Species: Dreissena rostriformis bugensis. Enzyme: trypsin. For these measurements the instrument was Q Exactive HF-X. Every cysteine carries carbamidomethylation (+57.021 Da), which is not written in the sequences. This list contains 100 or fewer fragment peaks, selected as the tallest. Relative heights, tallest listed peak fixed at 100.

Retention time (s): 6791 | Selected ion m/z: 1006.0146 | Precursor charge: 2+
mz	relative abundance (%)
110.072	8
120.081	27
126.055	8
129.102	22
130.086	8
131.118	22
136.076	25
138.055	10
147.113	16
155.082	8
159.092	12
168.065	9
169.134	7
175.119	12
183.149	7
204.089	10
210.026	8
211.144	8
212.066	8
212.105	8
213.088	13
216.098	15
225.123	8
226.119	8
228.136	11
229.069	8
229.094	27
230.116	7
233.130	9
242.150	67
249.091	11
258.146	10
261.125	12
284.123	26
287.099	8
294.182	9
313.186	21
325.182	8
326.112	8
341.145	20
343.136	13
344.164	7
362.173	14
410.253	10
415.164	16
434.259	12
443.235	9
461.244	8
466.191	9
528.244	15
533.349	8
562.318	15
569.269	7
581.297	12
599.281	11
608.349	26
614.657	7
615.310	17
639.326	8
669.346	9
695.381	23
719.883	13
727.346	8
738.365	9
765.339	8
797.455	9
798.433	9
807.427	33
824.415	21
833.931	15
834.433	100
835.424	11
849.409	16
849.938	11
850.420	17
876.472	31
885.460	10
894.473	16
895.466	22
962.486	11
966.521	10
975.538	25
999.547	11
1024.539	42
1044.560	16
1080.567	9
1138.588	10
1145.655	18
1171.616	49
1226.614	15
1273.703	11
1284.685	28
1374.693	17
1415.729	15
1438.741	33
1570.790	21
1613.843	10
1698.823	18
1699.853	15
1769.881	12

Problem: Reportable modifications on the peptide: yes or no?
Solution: No, nothing to report.

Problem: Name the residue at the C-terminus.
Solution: It is lysine (K).

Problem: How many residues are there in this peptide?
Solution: It has 18 residues.

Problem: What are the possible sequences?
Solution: LQAPDAMLFSIESPNHLK (prob. 0.99)

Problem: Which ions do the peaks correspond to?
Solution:
y1	147.11
y5	608.35
y6	695.38
y7	824.42
y9	1024.54
y10	1171.62
y11	1284.69
y12	1415.73
y15	1698.82
y15(2+)	849.94
y16	1769.88
y16(2+)	885.46
b2	242.15
b3	313.19
b7	727.35
y1-H2O	129.10
y1-NH3	130.09
b2-NH3	225.12
int. APD	284.12
int. PDAM	415.16
int. PDAML	528.24
imm. H	110.07
imm. F	120.08

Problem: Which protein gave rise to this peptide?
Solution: FZ domain-containing protein (DPMN_184220, A0A9D4DI38, Dreissena polymorpha), residues 557 to 574; it is shared, with other genes numbering 1.